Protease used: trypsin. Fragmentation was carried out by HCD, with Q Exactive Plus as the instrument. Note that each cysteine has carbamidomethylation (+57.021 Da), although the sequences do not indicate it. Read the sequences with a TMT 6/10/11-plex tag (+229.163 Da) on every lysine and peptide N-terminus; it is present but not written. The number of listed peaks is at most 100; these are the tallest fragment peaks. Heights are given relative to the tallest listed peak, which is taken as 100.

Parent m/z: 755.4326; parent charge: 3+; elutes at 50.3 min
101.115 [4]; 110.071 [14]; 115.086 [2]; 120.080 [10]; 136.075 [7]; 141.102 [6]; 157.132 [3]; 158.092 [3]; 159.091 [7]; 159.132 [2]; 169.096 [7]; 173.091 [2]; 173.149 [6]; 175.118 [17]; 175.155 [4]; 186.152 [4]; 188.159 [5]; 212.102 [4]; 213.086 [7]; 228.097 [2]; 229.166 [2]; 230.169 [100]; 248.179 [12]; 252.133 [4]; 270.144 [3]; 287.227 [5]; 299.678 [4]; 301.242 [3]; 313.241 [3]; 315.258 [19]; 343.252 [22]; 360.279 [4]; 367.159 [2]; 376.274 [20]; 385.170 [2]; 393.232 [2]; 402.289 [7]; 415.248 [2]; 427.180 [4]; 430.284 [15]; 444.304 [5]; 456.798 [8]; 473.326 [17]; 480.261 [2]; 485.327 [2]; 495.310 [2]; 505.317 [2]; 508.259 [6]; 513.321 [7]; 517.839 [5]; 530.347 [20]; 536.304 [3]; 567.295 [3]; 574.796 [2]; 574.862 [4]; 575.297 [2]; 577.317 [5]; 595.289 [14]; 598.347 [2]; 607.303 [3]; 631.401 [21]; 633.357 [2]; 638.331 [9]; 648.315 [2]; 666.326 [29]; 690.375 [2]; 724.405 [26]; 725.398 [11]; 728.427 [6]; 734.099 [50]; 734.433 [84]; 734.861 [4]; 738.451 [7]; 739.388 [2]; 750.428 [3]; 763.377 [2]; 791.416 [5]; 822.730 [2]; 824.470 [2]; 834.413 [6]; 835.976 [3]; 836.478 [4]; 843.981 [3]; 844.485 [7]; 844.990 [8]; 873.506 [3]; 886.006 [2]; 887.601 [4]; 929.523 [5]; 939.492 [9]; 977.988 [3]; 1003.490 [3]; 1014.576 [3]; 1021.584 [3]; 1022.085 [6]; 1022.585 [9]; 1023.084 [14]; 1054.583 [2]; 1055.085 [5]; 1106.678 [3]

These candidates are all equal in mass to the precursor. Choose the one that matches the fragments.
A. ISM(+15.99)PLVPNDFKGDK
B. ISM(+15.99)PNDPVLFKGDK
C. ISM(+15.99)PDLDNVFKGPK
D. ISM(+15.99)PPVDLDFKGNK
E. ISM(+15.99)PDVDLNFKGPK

E - ISM(+15.99)PDVDLNFKGPK. Number of matched b and y ions: 5 for A, 5 for B, 11 for C, 5 for D and 14 for E.

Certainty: 0.95
Interpreted peaks:
F immonium 120.08
tag ion 230.17
a1 315.26
b1 343.25
y1 376.27
a2 402.29
int PDVD 427.18
b2 430.28
y4++ 444.30
y2 473.33
y3-NH3 513.32
y5++ 517.84
y3 530.35
y6++ 574.86
b3 577.32
y7++ 631.40
b5-CH4SO 725.40
parent-CH4SO+++ 734.10
parent-CH4SO+++ isotope 734.43
y9++ 738.45
b6-CH4SO 824.47
y11-NH3++ 835.98
y11-NH3++ isotope 836.48
y11++ 844.49
y11++ isotope 844.99
y4 887.60
b7-CH4SO 939.49
b7 1003.49